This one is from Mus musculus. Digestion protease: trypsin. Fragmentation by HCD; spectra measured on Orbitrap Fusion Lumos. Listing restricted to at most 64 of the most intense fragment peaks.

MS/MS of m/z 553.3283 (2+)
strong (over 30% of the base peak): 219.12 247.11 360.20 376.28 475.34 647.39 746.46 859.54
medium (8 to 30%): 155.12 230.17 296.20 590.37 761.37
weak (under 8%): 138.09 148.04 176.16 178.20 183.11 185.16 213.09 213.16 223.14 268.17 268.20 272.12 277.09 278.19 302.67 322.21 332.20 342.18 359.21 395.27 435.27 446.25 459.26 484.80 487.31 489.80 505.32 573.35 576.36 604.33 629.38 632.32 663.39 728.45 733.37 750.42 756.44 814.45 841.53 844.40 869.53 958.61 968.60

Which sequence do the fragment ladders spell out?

The precursor appears at m/z 553.3283 with charge 2+; its neutral mass is 1104.642 Da.

Take water plus a proton (19.018) as the start and read the y series from the C-terminus:
y1 376.28: +357.26 = K(+229.16)
y2 475.34: +99.06 = V
y3 590.37: +115.03 = D
y4 647.39: +57.02 = G
y5 746.46: +99.07 = V
y6 859.54: +113.08 = L/I
y7 958.61: +99.07 = V
Difference between MH+ and the last y ion: 147.04 = M(+15.99)

b ions read from the N-terminal end; the starting point is a proton (1.007):
b2 247.11: +246.10 = a gap (could be M(+15.99) + V, in either order)
b3 360.20: +113.09 = L/I
b4 459.26: +99.06 = V

The sequence assigned to this spectrum is M(+15.99)VLVGDVK(+229.16), and its computed mass is 1104.642 Da. These steps cannot tell L from I.

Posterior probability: 99%
Peak identities: y1 = 376.28, y2 = 475.34, y3 = 590.37, y4 = 647.39, y5 = 746.46, y6 = 859.54, y7 = 958.61, b2 = 247.11, b3 = 360.20, b4 = 459.26, y3-NH3 = 573.35, y4-H2O = 629.38, y5-H2O = 728.45, y6-H2O = 841.53, b2-CH4SO = 183.11, b3-CH4SO = 296.20, b3-H2O = 342.18, b4-CH4SO = 395.27, a2 = 219.12, a3 = 332.20, int(VL-CO) = 185.16, int(VL) = 213.16, int(VGD) = 272.12, tag ion = 230.17